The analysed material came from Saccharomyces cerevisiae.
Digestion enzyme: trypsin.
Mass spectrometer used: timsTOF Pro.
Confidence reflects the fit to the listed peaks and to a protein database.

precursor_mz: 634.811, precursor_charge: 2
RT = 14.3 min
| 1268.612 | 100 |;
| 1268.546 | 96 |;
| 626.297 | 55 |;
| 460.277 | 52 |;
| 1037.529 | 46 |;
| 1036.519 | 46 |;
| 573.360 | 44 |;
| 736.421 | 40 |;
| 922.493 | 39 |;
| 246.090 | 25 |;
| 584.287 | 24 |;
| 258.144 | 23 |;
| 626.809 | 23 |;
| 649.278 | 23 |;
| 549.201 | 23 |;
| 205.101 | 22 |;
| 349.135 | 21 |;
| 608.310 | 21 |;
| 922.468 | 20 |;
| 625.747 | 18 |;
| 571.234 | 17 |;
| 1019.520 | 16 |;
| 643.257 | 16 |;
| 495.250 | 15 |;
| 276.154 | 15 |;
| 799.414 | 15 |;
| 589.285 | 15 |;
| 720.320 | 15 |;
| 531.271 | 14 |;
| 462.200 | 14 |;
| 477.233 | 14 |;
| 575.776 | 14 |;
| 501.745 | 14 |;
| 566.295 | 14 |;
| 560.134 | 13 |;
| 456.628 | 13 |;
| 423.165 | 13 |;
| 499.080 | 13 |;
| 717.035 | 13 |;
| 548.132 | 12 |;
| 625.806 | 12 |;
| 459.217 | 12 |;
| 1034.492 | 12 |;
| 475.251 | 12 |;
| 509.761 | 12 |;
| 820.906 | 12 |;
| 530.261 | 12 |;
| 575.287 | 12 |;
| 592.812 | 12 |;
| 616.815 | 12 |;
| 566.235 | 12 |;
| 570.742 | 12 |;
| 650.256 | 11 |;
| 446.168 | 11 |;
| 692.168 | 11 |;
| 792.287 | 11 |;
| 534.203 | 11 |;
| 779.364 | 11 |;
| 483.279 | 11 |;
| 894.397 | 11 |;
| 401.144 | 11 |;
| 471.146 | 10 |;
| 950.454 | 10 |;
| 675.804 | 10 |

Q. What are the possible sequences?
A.
1. TMNGEYIALEK, probability 99%

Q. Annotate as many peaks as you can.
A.
  276.154 y2+
  460.277 y4+
  573.360 y5+
  736.421 y6+
  922.493 y8+
  1036.519 y9+
  584.287 y10++
  258.144 y2-H2O+
  1019.520 y9-NH3+
  509.761 y9-H2O++
  575.287 y10-H2O++
  575.776 y10-NH3++
  205.101 a2+
  625.806 p-H2O++
  626.297 p-NH3++
  1268.612 p+
  477.233 internal EYIA
  1037.529 y9+ 13C

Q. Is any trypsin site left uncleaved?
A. No, none.

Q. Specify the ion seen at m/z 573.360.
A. Ion: y5+. m/z: 573.360. Corresponds to the last 5 residues (IALEK), charge 1+.

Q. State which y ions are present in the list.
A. y2, y4, y5, y6, y8, y9 and y10.